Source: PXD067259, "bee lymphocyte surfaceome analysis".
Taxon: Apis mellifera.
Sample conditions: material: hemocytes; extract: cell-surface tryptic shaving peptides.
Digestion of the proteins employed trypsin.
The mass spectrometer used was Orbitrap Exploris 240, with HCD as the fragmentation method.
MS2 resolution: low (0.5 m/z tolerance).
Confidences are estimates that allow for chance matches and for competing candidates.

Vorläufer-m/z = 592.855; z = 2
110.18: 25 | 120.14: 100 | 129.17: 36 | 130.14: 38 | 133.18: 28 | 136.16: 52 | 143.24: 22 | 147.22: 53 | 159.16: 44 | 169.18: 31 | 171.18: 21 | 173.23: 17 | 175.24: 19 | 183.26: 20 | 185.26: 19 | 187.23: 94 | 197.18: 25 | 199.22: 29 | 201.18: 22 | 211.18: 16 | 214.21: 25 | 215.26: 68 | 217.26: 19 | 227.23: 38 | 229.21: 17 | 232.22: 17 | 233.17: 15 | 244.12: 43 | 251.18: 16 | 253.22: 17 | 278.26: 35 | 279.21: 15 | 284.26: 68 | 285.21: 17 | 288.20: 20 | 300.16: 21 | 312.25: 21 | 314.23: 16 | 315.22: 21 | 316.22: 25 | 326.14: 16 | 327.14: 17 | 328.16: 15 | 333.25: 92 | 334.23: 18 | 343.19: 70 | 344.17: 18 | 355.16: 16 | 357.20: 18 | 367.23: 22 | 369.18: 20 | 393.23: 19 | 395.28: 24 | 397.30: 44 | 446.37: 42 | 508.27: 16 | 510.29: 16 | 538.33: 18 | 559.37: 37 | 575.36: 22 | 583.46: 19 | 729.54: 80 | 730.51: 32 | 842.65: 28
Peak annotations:
| m/z | ion |
|---|---|
| 147.22 | y1 |
| 333.25 | y2 |
| 446.37 | y3 |
| 559.37 | y4 |
| 729.54 | y6 |
| 842.65 | y7 |
| 215.26 | b2 |
| 343.19 | b3 |
| 129.17 | y1-H2O |
| 316.22 | y2-NH3 |
| 197.18 | b2-H2O |
| 326.14 | b3-NH3 |
| 187.23 | a2 |
| 315.22 | a3 or y2-H2O |
| 159.16 | immonium W |
| 730.51 | y6 iso1 |
What it could be:
#1 VDQIGLLLWK: very strong
PTMs: none
Elemental formula: C57H93N13O14
Monoisotopic mass: 1183.6965 Da
Intensity explained: 39%
Species: Apis mellifera
Neutral mass: 1183.695 Da
Stretches of unproven order: V1-D2, G5-L6